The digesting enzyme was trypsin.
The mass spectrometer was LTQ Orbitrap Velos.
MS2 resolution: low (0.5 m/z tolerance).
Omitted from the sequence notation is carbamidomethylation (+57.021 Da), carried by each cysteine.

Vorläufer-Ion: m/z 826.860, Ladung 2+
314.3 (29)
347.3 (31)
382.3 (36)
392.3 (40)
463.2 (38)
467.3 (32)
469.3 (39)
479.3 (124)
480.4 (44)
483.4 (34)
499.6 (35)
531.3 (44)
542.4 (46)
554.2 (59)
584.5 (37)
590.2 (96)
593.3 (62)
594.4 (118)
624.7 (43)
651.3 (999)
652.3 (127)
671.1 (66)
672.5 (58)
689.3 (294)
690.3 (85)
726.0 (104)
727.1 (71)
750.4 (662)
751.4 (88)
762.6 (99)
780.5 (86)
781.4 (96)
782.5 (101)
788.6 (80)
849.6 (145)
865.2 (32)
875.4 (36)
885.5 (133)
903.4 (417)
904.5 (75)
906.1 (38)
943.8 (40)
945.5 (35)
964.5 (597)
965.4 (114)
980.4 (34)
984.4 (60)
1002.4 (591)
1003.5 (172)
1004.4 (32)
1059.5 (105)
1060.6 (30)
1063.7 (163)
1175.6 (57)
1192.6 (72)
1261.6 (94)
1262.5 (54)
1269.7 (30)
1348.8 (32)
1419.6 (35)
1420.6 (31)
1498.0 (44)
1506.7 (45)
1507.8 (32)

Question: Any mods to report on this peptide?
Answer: Negative.

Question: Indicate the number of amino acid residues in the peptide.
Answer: Residue count: 16.

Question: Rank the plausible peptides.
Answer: {"DSEEEVDVVGDSSASK": "99%"}

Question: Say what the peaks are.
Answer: y(4) 392.3, y(5) 479.3, y(6) 594.4, y(7) 651.3, y(8) 750.4, y(9) 849.6, y(10) 964.5, y(11) 1063.7, y(12) 1192.6, y(14)^2+ 726.0, b(5) 590.2, b(6) 689.3, b(8) 903.4, b(9) 1002.4, b(10) 1059.5, b(12) 1261.6, b(14) 1419.6, b(15) 1506.7, y(12)-NH3 1175.6, b(3)-H2O 314.3, b(8)-H2O 885.5, b(9)-H2O 984.4, a(8) 875.4, y(5) isotope 480.4, y(7) isotope 652.3, b(6) isotope 690.3, y(8) isotope 751.4, b(8) isotope 904.5, y(10) isotope 965.4, b(9) isotope 1003.5, b(10) isotope 1060.6, b(12) isotope 1262.5, b(14) isotope 1420.6, b(15) isotope 1507.8

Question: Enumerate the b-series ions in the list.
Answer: b5, b6, b8, b9, b10, b12, b14 and b15.

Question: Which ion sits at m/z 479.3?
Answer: m/z 479.3 is identified as y(5), representing the last 5 residues (SSASK), charge 1+.

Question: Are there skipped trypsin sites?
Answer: Zero.